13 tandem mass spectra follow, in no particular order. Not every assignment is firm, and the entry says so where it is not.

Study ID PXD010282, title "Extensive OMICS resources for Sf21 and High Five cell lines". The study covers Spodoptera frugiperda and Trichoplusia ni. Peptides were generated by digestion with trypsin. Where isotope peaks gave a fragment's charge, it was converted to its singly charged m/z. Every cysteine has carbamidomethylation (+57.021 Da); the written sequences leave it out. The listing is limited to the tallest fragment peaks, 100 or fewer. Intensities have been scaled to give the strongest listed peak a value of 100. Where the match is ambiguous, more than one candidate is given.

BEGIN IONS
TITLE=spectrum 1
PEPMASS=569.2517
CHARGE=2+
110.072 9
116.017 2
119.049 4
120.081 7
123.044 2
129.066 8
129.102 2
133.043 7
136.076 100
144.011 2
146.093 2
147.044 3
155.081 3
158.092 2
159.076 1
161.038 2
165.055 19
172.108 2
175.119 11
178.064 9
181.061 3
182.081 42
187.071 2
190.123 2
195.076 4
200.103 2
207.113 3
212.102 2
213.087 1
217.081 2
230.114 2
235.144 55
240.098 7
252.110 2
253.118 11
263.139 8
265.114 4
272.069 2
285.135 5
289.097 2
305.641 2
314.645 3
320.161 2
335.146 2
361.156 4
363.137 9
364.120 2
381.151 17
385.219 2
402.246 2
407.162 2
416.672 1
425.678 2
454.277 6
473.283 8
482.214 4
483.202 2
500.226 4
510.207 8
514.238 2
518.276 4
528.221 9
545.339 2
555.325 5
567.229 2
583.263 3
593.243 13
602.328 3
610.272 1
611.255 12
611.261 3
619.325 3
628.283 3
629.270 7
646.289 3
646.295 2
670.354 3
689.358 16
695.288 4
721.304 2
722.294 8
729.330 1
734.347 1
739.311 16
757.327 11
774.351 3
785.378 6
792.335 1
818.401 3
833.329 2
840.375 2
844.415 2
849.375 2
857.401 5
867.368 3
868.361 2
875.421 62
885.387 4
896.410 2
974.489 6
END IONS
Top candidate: ENHFTQQAY, 0.99
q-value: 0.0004
Marked peaks:
110.072,imm H
120.081,imm F
136.076,imm Y
182.081,y1
253.118,y2
363.137,b3-H2O
381.151,b3
500.226,a4
510.207,b4-H2O
514.238,HFTQ internal
528.221,b4
611.255,b5-H2O
629.270,b5
729.330,a6
739.311,b6-H2O
757.327,b6
867.368,b7-H2O
868.361,b7-NH3
885.387,b7

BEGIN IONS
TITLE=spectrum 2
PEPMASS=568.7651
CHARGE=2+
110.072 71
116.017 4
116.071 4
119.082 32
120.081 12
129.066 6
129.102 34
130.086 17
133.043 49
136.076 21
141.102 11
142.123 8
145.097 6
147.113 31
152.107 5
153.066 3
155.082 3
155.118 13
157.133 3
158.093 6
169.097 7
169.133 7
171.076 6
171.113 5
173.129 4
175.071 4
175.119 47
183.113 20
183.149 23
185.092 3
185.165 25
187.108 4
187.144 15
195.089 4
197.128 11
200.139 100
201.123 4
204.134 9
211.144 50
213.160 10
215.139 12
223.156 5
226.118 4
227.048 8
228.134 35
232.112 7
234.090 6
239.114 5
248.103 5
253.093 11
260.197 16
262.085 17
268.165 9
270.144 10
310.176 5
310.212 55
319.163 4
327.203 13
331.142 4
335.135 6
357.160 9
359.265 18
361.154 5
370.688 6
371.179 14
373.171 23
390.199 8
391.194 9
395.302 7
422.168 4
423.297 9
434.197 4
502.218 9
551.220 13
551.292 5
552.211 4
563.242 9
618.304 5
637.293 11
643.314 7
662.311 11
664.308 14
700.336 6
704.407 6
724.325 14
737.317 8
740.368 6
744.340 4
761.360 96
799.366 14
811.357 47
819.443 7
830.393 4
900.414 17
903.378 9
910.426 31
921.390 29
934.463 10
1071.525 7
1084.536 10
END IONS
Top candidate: LTCPLCSER picked at isotope +1, 0.99
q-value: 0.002
Marked peaks:
133.043,imm C(cam)
158.093,y1-NH3
175.119,y1
187.144,a2
197.128,b2-H2O
215.139,b2
357.160,b3-H2O
391.194,y3
551.220,y4
664.308,y5
744.340,y6-NH3
761.360,y6
903.378,y7-H2O
921.390,y7

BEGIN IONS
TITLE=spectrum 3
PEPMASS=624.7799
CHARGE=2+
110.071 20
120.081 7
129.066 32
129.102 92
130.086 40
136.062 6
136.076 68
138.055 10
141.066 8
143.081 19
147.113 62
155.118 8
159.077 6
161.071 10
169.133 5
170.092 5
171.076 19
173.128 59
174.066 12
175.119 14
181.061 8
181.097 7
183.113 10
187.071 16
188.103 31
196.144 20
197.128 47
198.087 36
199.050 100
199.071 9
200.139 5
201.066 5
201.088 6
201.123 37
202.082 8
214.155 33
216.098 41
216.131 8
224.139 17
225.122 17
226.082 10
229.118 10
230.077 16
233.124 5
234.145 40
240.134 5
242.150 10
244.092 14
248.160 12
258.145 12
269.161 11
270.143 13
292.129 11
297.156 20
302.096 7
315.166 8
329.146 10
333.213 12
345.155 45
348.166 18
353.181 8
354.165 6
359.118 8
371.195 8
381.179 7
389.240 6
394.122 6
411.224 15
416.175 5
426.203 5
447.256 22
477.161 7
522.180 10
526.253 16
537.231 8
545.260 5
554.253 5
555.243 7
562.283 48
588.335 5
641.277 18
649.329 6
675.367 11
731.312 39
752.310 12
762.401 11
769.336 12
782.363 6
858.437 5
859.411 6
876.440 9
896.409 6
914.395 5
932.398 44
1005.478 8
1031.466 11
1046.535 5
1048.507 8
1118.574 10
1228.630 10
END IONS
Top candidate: NTVYQDDYTK picked at isotope +2, 0.90
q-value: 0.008
Marked peaks:
129.102,y1-H2O
130.086,y1-NH3
136.076,imm Y
147.113,y1
188.103,a2
198.087,b2-H2O
199.071,b2-NH3
216.098,b2
248.160,y2
297.156,b3-H2O
315.166,b3
359.118,QDD internal
394.122,DDY internal
411.224,y3
522.180,YQDD internal
526.253,y4
641.277,y5
752.310,y6-NH3
769.336,y6
914.395,y7-H2O
932.398,y7
1031.466,y8

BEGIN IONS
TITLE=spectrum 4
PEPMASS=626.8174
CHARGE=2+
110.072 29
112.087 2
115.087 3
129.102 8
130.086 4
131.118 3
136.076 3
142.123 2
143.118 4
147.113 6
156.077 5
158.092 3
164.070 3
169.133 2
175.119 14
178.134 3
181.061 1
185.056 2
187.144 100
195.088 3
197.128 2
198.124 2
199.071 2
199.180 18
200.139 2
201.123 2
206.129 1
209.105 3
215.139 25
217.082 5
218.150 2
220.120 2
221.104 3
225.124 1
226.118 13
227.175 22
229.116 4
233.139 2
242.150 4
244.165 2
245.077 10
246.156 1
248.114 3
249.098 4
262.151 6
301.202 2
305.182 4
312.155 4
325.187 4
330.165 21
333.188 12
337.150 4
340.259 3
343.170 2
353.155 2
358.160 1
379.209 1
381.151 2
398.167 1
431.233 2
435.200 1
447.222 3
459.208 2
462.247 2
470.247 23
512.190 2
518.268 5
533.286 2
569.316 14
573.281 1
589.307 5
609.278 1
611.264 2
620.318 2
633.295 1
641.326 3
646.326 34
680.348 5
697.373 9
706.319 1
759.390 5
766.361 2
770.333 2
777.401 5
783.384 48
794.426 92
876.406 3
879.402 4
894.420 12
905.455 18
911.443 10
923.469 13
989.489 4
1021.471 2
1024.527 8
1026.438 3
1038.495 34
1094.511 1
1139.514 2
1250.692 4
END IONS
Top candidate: TLDEPQVHASR, 0.99
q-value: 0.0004
Marked peaks:
110.072,imm H
112.087,imm R-NH3
158.092,y1-NH3
175.119,y1
187.144,a2
197.128,b2-H2O
198.124,PQ-CO internal
201.123,LD-CO internal
215.139,b2
217.082,DE-CO internal
226.118,PQ internal
229.116,LD internal
245.077,DE internal
262.151,y2
312.155,b3-H2O
325.187,PQV internal
330.165,b3
333.188,y3
358.160,LDE internal
459.208,b4
462.247,PQVH internal
470.247,y4
533.286,PQVHA internal
569.316,y5
620.318,PQVHAS internal
680.348,y6-NH3
697.373,y6
766.361,b7-NH3
777.401,y7-NH3
783.384,b7
794.426,y7
905.455,y8-H2O
923.469,y8
1021.471,y9-NH3
1038.495,y9

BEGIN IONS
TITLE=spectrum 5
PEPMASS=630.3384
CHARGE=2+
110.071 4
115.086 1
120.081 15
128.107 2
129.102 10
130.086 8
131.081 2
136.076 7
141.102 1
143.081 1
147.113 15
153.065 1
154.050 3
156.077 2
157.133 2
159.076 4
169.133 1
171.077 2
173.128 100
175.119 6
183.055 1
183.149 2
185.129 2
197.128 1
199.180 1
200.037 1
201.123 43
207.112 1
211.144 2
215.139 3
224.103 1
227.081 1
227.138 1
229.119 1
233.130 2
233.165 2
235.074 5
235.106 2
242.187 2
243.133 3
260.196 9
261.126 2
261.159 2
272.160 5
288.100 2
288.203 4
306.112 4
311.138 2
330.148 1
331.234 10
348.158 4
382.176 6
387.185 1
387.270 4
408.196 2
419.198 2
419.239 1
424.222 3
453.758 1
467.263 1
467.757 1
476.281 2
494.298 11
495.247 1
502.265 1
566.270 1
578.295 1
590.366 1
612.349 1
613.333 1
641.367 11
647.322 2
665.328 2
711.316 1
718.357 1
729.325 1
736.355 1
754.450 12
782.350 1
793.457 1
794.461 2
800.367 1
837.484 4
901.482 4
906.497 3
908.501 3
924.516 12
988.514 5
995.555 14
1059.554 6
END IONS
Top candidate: SLASM[Oxidation]LFYALK, 0.99
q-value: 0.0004
Marked peaks:
120.081,imm F
129.102,y1-H2O
130.086,y1-NH3
131.081,AS-CO internal
136.076,imm Y
147.113,y1
157.133,LA-CO internal
159.076,AS internal
173.128,a2
185.129,LA internal
201.123,b2
207.112,YA-CO internal
233.130,M[Oxidation]L-CO internal
233.165,LF-CO internal
235.074,SM[Oxidation] internal
235.106,YA internal
242.187,y2-H2O
260.196,y2
261.126,M[Oxidation]L internal
261.159,LF internal
272.160,b3
288.100,ASM[Oxidation]-H2O internal
306.112,ASM[Oxidation] internal
311.138,FY internal
330.148,SM[Oxidation]L-H2O internal
331.234,y3
348.158,SM[Oxidation]L internal
382.176,FYA internal
408.196,M[Oxidation]LF internal
419.198,LASM[Oxidation] internal
424.222,LFY internal
494.298,y4
641.367,y5
754.450,y6
837.484,y7-CH4SO
901.482,y7
924.516,y8-CH4SO
988.514,y8
995.555,y9-CH4SO
1059.554,y9

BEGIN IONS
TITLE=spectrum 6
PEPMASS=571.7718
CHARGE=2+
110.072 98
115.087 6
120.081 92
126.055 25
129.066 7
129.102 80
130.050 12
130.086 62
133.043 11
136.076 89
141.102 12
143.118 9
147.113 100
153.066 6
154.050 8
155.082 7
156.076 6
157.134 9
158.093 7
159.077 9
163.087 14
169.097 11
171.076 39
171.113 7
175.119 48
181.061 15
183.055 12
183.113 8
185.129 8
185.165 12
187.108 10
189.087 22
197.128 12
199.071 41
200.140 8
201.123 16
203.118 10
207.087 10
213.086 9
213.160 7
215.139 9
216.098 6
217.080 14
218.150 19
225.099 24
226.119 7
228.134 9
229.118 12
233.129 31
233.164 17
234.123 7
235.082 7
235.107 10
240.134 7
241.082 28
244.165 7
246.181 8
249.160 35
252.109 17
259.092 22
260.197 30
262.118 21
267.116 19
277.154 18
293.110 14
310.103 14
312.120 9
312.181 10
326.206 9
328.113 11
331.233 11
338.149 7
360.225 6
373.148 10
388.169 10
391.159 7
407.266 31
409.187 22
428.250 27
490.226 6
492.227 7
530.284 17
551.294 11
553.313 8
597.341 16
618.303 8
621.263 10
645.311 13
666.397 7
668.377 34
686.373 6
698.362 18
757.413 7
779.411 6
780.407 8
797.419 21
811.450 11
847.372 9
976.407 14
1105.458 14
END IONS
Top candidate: ESEEAW[Trp->Kynurenin]FIK, 0.90
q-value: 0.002
Marked peaks:
120.081,imm F
129.102,y1-H2O
130.086,y1-NH3
147.113,y1
189.087,a2
199.071,b2-H2O
217.080,b2
260.197,y2
328.113,b3-H2O
373.148,EAW[Trp->Kynurenin]-H2O internal
391.159,EAW[Trp->Kynurenin] internal
407.266,y3
409.187,AW[Trp->Kynurenin]F internal
597.341,y4
668.377,y5
779.411,y6-H2O
797.419,y6

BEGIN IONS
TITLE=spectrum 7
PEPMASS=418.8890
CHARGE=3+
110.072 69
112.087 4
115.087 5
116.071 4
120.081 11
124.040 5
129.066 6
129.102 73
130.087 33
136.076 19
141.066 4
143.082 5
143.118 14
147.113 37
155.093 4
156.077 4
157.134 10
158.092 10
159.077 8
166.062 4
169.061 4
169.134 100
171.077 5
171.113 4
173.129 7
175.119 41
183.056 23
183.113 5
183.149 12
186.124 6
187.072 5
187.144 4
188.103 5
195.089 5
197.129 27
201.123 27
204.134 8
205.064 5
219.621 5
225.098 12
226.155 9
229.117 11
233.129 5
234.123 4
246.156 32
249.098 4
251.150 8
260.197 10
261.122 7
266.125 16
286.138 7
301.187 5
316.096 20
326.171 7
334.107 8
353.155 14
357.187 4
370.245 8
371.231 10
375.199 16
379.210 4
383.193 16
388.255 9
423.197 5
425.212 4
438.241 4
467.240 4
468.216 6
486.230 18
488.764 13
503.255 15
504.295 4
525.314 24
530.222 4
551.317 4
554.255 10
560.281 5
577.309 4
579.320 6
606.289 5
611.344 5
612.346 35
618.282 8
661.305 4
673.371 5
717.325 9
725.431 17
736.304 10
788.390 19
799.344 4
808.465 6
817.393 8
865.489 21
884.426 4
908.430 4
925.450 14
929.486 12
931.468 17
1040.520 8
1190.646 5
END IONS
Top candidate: PVEGM[Oxidation]LSHQLK, 0.99
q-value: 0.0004
Marked peaks:
110.072,imm H
129.102,y1-H2O
130.087,y1-NH3
147.113,y1
169.134,a2
197.129,b2
260.197,y2
286.138,VEG internal
316.096,EGM[Oxidation]-H2O internal
326.171,b3
334.107,EGM[Oxidation] internal
353.155,SHQ internal
370.245,y3-H2O
371.231,y3-NH3
379.210,HQL internal
383.193,b4
388.255,y3
525.314,y4
530.222,b5
612.346,y5
725.431,y6
808.465,y7-CH4SO
865.489,y8-CH4SO
929.486,y8
931.468,b9-CH4SO
1040.520,y9-H2O

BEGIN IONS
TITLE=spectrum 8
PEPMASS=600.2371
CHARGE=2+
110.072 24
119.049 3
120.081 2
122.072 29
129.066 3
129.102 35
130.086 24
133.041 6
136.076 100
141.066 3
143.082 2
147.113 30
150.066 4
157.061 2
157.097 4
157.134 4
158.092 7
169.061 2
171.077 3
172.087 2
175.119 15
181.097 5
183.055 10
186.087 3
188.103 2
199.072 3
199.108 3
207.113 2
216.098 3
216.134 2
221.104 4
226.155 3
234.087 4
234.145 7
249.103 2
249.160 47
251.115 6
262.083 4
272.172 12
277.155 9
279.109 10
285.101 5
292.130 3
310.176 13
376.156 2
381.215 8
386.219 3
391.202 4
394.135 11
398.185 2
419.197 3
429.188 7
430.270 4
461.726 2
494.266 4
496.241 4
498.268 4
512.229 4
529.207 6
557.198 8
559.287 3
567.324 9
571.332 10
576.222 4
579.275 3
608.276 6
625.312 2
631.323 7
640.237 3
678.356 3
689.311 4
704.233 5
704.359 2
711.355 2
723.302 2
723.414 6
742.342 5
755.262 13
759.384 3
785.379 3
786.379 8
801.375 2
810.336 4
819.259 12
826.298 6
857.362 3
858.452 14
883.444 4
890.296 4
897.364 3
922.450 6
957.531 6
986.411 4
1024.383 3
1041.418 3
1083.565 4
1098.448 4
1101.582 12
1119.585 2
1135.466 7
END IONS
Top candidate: [Formyl]-HEDYMDAYK, 0.80
Marked peaks:
110.072,imm H
129.102,y1-H2O
130.086,y1-NH3
136.076,imm Y
147.113,y1
310.176,y2
381.215,y3
496.241,y4
704.233,b5
819.259,b6
890.296,b7

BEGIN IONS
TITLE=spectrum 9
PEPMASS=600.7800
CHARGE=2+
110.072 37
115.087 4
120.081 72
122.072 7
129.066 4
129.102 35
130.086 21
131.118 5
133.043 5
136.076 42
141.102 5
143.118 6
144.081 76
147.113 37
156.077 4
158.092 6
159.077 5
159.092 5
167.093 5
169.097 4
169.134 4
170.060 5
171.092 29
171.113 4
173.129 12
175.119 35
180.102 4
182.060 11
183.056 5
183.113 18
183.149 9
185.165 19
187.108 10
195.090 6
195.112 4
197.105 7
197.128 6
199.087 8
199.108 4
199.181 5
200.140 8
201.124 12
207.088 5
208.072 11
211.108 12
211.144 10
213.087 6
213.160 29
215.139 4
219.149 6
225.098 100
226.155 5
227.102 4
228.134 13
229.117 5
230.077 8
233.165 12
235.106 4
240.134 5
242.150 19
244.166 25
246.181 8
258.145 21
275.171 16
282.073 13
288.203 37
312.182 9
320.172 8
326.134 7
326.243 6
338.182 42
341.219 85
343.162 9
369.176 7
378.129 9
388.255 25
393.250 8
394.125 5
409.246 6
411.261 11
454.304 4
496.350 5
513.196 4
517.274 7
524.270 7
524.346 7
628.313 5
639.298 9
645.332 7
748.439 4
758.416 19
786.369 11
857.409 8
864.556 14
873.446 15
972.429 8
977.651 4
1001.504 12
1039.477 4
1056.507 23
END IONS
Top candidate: LNDAFDDYVK picked at isotope +1, 0.90
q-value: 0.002
Marked peaks:
120.081,imm F
129.102,y1-H2O
130.086,y1-NH3
136.076,imm Y
147.113,y1
200.140,a2
211.108,b2-NH3
228.134,b2
246.181,y2
326.134,b3-NH3
343.162,b3
409.246,y3
524.270,y4
639.298,y5
786.369,y6
857.409,y7
972.429,y8

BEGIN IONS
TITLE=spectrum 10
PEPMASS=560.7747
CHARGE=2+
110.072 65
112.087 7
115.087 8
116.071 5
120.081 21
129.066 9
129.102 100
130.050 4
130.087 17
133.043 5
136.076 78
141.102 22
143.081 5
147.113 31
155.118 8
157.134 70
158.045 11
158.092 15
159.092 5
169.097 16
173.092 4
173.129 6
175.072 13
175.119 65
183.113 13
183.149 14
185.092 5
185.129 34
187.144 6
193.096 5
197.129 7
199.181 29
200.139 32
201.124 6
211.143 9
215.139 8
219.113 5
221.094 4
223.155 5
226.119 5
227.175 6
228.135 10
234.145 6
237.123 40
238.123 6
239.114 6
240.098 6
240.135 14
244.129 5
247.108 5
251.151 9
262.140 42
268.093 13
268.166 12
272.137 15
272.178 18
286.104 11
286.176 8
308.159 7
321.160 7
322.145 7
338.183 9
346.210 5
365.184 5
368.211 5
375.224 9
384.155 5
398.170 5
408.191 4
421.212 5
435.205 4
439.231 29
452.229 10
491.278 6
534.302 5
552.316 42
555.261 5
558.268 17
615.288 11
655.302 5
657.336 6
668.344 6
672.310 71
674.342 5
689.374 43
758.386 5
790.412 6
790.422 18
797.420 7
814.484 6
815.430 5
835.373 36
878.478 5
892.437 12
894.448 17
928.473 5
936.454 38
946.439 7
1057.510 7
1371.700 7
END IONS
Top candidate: ALTYGYYNR, 0.99
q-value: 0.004
Marked peaks:
112.087,imm R-NH3
136.076,imm Y
157.134,a2
158.092,y1-NH3
175.119,y1
185.129,b2
268.166,b3-H2O
272.137,y2-NH3
286.176,b3
384.155,YGY internal
452.229,y3
615.288,y4
672.310,y5
835.373,y6
946.439,b8

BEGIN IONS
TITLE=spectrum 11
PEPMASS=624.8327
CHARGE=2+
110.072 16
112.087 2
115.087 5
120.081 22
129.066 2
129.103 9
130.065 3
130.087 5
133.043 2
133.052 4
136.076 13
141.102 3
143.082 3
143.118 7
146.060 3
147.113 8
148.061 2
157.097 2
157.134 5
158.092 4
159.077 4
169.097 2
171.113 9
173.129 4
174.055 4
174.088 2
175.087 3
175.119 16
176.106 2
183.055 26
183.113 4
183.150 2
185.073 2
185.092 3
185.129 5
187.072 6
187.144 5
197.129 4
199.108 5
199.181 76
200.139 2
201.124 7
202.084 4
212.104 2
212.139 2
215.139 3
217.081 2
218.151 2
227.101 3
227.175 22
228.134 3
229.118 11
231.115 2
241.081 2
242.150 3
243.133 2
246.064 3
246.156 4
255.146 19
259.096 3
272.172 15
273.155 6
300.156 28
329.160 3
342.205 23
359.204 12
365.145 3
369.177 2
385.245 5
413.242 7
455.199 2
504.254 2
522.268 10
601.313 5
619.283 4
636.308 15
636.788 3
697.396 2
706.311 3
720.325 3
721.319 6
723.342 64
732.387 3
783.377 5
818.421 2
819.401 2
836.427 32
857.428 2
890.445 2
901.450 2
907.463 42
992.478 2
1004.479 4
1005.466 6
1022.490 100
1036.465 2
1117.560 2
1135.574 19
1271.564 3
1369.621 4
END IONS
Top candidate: ILDALSNYSPR, 0.99
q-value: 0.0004
Marked peaks:
112.087,imm R-NH3
136.076,imm Y
157.097,SP-CO internal
157.134,AL-CO internal
158.092,y1-NH3
159.077,DA-CO internal
173.129,LS-CO internal
174.088,SN-CO internal
175.119,y1
183.113,LS-H2O internal
185.092,SP internal
185.129,AL internal
187.072,DA internal
199.181,a2
201.124,LS internal
202.084,SN internal
227.175,b2
229.118,LD internal
255.146,y2-NH3
272.172,y2
300.156,LDA internal
342.205,b3
359.204,y3
365.145,SNY internal
385.245,a4
413.242,b4
504.254,y4-H2O
522.268,y4
619.283,y5-NH3
636.308,y5
706.311,y6-NH3
723.342,y6
818.421,y7-H2O
819.401,y7-NH3
836.427,y7
907.463,y8
1004.479,y9-H2O
1005.466,y9-NH3
1022.490,y9
1117.560,y10-H2O
1135.574,y10

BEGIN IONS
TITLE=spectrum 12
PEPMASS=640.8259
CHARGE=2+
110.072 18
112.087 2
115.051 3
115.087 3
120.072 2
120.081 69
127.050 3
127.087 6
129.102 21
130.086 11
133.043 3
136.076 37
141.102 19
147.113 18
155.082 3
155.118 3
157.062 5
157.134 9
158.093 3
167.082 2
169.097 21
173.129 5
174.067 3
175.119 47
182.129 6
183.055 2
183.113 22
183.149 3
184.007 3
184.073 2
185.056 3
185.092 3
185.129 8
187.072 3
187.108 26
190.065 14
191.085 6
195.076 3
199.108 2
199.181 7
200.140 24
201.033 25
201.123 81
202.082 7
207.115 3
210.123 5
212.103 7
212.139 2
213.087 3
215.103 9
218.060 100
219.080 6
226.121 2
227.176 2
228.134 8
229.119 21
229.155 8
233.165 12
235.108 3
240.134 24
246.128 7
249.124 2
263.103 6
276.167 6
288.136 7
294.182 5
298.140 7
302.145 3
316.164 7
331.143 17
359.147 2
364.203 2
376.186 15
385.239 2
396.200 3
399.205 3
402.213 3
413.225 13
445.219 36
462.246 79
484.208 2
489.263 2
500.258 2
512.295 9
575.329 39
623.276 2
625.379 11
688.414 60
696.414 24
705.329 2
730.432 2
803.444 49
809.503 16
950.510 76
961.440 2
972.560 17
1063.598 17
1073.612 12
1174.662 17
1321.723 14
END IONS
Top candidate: GCIFDIIPW[Trp->Kynurenin]R, 0.90
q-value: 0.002
Marked peaks:
112.087,imm R-NH3
120.081,imm F
133.043,imm C(cam)
158.093,y1-NH3
175.119,y1
190.065,a2
199.181,II-CO internal
201.123,DI-CO internal
218.060,b2
227.176,II internal
229.119,DI internal
235.108,FD-CO internal
263.103,FD internal
288.136,PW[Trp->Kynurenin] internal
331.143,b3
376.186,IFD internal
445.219,y3-NH3
462.246,y3
575.329,y4
688.414,y5
803.444,y6
950.510,y7
1063.598,y8

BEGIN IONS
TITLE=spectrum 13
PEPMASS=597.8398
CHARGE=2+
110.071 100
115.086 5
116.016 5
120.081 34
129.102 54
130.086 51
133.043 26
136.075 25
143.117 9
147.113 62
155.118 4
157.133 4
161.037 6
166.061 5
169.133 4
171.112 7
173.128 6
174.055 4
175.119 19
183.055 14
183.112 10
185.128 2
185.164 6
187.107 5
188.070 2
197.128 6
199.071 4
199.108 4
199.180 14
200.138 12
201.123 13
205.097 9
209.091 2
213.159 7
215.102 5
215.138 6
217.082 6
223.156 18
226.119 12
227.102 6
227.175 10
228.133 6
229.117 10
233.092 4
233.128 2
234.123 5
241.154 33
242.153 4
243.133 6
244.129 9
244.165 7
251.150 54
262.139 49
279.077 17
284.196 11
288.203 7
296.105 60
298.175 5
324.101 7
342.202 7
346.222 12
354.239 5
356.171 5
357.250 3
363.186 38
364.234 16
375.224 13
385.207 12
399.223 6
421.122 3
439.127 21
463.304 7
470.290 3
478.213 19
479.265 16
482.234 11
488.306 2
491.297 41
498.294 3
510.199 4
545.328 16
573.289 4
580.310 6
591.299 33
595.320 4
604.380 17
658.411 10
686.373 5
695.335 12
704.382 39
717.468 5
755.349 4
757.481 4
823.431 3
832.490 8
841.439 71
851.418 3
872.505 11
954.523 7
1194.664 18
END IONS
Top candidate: [Formyl]-VLLHLLDTDK, 0.90
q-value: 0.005
Marked peaks:
110.071,imm H
129.102,y1-H2O
130.086,y1-NH3
147.113,y1
199.071,DT-H2O internal
199.180,LL-CO internal
201.123,LD-CO internal
213.159,a2
217.082,DT internal
223.156,LH-CO internal
227.175,LL internal
229.117,LD internal
241.154,b2
244.129,y2-H2O
251.150,LH internal
262.139,y2
342.202,LLD internal
354.239,b3
363.186,y3
364.234,LLH internal
463.304,a4
478.213,y4
491.297,b4
573.289,y5-H2O
591.299,y5
604.380,b5
686.373,y6-H2O
704.382,y6
717.468,b6
823.431,y7-H2O
832.490,b7
841.439,y7
954.523,y8
1194.664,precursor